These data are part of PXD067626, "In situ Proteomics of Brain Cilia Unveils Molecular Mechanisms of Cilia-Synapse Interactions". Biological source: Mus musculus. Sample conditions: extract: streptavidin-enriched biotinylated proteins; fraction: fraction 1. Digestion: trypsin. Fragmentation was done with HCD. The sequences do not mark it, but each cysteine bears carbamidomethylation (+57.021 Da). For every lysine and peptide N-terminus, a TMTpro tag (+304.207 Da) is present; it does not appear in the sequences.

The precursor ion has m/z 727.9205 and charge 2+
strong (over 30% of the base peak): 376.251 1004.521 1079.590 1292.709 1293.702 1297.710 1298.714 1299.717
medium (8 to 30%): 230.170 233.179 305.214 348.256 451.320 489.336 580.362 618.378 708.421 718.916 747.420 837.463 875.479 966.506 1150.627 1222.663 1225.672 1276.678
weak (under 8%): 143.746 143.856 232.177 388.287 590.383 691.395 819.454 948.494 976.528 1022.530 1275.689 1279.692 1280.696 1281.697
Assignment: ALEEQEK 99%
Calculated mass: 1453.8274 Da
Share of listed intensity explained: 43%
Bonds covered: 6 of 6
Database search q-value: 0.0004
Neutral mass: 1453.826 Da
Order not fixed by the main ion series: none
Assignments: intact tag = 305.214; a1 = 348.256; b1 = 376.251; y1 = 451.320; b2 = 489.336; y2 = 580.362; a3 = 590.383; b3 = 618.378; y3-NH3 = 691.395; y3 = 708.421; p-H2O(2+) = 718.916; b4 = 747.420; y4-H2O = 819.454; y4 = 837.463; b5 = 875.479; y5-H2O = 948.494; y5 = 966.506; a6 = 976.528; b6 = 1004.521; y6 = 1079.590